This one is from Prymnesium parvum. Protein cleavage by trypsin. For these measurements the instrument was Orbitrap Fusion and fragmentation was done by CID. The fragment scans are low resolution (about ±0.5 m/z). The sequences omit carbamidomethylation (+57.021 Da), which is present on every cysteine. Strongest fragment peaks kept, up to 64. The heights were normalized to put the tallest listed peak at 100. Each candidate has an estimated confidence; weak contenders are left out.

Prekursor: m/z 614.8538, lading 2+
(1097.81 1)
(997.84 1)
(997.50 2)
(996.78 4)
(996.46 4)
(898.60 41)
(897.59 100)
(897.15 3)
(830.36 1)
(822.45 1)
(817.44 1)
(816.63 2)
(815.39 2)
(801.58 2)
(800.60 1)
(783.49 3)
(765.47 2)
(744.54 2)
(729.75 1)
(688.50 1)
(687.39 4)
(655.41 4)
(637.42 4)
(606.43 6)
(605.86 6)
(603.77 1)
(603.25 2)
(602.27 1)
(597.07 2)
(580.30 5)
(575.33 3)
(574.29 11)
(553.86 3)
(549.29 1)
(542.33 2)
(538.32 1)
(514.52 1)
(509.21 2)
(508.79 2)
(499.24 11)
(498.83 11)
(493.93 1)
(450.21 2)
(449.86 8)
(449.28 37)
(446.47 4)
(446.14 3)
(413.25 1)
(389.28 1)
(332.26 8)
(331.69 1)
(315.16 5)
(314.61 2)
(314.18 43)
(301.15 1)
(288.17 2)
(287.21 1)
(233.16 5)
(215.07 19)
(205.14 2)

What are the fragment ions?
446.47 [y4] | 574.29 [y5] | 687.39 [y6] | 897.59 [y8] | 449.28 [y8^2] | 996.46 [y9] | 498.83 [y9^2] | 233.16 [b2] | 332.26 [b3] | 542.33 [b5] | 655.41 [b6] | 215.07 [b2-18] | 314.18 [b3-18] | 637.42 [b6-18] | 765.47 [b7-18] | 605.86 [precursor-18^2] | 575.33 [y5 M+1] | 688.50 [y6 M+1] | 898.60 [y8 M+1]

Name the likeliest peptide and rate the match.
#1 MTVPLIQGTLR [0.99]

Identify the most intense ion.
m/z 897.59 = y8; the last 8 residues (PLIQGTLR), charge 1+.

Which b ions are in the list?
b2, b3, b5 and b6.

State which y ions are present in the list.
y4, y5, y6, y8 and y9.